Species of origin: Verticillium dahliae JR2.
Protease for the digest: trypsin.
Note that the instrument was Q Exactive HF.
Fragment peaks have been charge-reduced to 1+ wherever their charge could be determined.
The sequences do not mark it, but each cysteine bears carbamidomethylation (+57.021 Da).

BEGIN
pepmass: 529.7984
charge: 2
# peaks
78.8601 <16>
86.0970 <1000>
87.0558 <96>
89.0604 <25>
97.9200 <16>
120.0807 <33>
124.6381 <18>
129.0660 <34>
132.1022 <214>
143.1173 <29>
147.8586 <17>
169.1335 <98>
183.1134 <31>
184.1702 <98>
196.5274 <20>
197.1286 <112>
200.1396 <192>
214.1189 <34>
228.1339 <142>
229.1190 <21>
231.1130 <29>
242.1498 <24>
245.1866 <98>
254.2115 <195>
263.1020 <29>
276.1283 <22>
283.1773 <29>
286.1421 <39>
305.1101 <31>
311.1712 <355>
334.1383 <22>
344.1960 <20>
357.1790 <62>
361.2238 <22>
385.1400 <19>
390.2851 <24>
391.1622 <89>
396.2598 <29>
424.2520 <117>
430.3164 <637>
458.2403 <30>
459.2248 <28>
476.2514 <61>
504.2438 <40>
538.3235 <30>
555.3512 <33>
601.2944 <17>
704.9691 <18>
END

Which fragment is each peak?
86.0970: immonium L/I, 87.0558: immonium N, 120.0807: immonium F, 129.0660: b2, 132.1022: y1, 242.1498: b3, 245.1866: y2, 286.1421: internal GID, 311.1712: internal PVN, 344.1960: internal FPV, 357.1790: b4, 458.2403: internal FPVN, 459.2248: internal DFPV, 476.2514: a5, 504.2438: b5, 538.3235: y5-NH3, 555.3512: y5, 601.2944: b6

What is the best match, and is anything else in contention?
AGIDFPVNLL
Chance of being right: 99%

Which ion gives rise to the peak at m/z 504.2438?
Ion b5 is the peak at m/z 504.2438: the first 5 residues (AGIDF), charge 1+.